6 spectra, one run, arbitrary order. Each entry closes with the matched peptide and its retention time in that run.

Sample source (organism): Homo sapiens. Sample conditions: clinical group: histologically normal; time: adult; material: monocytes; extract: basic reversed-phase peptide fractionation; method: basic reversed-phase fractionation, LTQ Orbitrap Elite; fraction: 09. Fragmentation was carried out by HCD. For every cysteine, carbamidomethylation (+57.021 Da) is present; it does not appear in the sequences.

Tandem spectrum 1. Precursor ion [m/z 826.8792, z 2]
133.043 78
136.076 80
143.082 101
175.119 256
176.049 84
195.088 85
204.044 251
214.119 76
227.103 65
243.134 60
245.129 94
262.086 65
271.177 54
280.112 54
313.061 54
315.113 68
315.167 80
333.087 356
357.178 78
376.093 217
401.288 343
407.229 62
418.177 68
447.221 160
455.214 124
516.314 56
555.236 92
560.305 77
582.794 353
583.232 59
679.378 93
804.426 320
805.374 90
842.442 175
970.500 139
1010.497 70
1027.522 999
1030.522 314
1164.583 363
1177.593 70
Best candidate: (+43.01)-CGDIHGQYYDLLR - very high
Peak assignments:
133.043: imm. C(cam)
136.076: imm. Y
175.119: y1
176.049: a1
195.088: internal HG
204.044: b1
271.177: y2-NH3
376.093: b3
401.288: y3
516.314: y4
582.794: y9++
679.378: y5
842.442: y6
970.500: y7
1010.497: y8-NH3
1027.522: y8
1164.583: y9
Likely interfering peptide: AAATCFPEPFINEGK [z=2] - b2 143.082, b3 214.119, b4 315.167, y4 447.221, y5 560.305, y7 804.426, y9 1030.522, y10 1177.593
tR = 51.0 min

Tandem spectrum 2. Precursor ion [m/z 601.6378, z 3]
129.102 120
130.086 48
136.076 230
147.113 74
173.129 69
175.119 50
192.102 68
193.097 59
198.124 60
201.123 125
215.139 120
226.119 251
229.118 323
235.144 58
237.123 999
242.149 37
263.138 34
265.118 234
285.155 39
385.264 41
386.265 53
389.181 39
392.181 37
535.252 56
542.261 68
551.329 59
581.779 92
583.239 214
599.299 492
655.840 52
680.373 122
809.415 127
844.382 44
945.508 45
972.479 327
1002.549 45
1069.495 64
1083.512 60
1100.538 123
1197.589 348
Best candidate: TYVELPQYEETFRK - very high
Peak assignments:
129.102: y1-H2O
130.086: y1-NH3
136.076: imm. Y
147.113: y1
198.124: internal PQ-CO
201.123: internal VE-CO
226.119: internal PQ
229.118: internal VE
235.144: internal YV-CO
237.123: a2
263.138: internal YV
265.118: b2
389.181: internal PQY
392.181: internal YVE
542.261: y8-NH3++
551.329: y4
599.299: y9++
655.840: y10++
680.373: y5
809.415: y6
972.479: y7
1083.512: y8-NH3
1100.538: y8
1197.589: y9
tR = 44.2 min

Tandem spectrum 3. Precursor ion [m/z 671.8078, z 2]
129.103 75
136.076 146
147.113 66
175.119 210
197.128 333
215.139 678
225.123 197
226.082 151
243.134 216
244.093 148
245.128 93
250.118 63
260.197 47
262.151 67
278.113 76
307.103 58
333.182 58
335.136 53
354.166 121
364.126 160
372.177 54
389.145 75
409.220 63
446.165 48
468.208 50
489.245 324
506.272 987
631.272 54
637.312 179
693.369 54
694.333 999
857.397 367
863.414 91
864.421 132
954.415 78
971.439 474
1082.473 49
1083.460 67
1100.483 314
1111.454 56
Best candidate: ELENYGMPFSR - very high
Peak assignments:
136.076: imm. Y
175.119: y1
215.139: a2
225.123: b2-H2O
226.082: internal EN-H2O
243.134: b2
244.093: internal EN
245.128: internal PF
250.118: internal NY-CO
262.151: y2
278.113: internal NY
335.136: internal NYG
354.166: b3-H2O
372.177: b3
409.220: y3
468.208: b4-H2O
489.245: y4-NH3
506.272: y4
631.272: b5-H2O
637.312: y5
694.333: y6
857.397: y7
954.415: y8-NH3
971.439: y8
1082.473: y9-H2O
1083.460: y9-NH3
1100.483: y9
tR = 45.5 min

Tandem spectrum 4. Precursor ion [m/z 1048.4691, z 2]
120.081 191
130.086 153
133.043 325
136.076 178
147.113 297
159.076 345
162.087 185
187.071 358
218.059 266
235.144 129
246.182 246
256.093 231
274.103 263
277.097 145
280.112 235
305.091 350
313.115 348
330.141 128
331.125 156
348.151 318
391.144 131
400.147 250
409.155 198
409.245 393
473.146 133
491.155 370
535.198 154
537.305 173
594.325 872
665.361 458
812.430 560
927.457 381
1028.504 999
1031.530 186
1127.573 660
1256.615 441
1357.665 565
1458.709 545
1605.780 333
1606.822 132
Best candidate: DASGCFTTEVTDFAGQYVK - very high
Peak assignments:
120.081: imm. F
130.086: y1-NH3
133.043: imm. C(cam)
136.076: imm. Y
147.113: y1
159.076: a2
187.071: b2
218.059: internal GC
246.182: y2
256.093: b3-H2O
274.103: b3
305.091: internal SGC
313.115: b4-H2O
331.125: b4
391.144: internal CFT-H2O
409.155: internal CFT
409.245: y3
473.146: b5-H2O
491.155: b5
537.305: y4
594.325: y5
665.361: y6
812.430: y7
927.457: y8
1028.504: y9
1127.573: y10
1256.615: y11
1357.665: y12
1458.709: y13
1605.780: y14
tR = 66.3 min

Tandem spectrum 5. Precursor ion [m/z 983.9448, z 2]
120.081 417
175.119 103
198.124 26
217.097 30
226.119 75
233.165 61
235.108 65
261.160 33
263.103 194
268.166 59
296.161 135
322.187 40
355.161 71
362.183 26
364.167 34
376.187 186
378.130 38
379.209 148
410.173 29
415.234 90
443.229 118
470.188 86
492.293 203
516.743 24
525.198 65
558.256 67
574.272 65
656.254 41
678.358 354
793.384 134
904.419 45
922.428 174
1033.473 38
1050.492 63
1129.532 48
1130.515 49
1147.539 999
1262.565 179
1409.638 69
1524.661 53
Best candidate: (-17.03)-QALFDFDPQEDGELGFR - very high
Peak assignments:
120.081: imm. F
175.119: y1
198.124: internal PQ-CO
226.119: internal PQ
233.165: internal LF-CO
235.108: internal FD-CO
261.160: internal LF
263.103: internal FD
268.166: a3
296.161: b3
322.187: y2
355.161: internal PQE
362.183: y3-NH3
376.187: internal LFD
378.130: internal DFD
379.209: y3
410.173: internal FDF
415.234: a4
443.229: b4
470.188: internal DPQE
492.293: y4
516.743: y9-H2O++
525.198: internal FDFD
558.256: b5
574.272: y10++
656.254: internal PQEDGE
678.358: y6
793.384: y7
904.419: y8-H2O
922.428: y8
1050.492: y9
1129.532: y10-H2O
1130.515: y10-NH3
1147.539: y10
1262.565: y11
1409.638: y12
1524.661: y13
tR = 76.1 min

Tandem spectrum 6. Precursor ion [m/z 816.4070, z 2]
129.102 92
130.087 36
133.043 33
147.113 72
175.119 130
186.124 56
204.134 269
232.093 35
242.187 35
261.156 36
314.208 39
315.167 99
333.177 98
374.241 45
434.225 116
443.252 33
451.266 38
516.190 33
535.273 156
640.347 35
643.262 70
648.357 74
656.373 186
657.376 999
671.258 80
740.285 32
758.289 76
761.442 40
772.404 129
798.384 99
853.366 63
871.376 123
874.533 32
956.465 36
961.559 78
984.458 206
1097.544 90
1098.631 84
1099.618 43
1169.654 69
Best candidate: SGSCAAHSLLITTEGK - very high
Peak assignments:
129.102: y1-H2O
130.087: y1-NH3
133.043: imm. C(cam)
147.113: y1
186.124: y2-H2O
204.134: y2
232.093: b3
314.208: internal SLL
315.167: y3-H2O
333.177: y3
434.225: y4
451.266: internal HSLL
516.190: b6-H2O
535.273: y5
643.262: a7
648.357: y6
671.258: b7
740.285: b8-H2O
758.289: b8
761.442: y7
853.366: b9-H2O
871.376: b9
874.533: y8
956.465: a10
961.559: y9
984.458: b10
1097.544: b11
1169.654: y11
tR = 26.2 min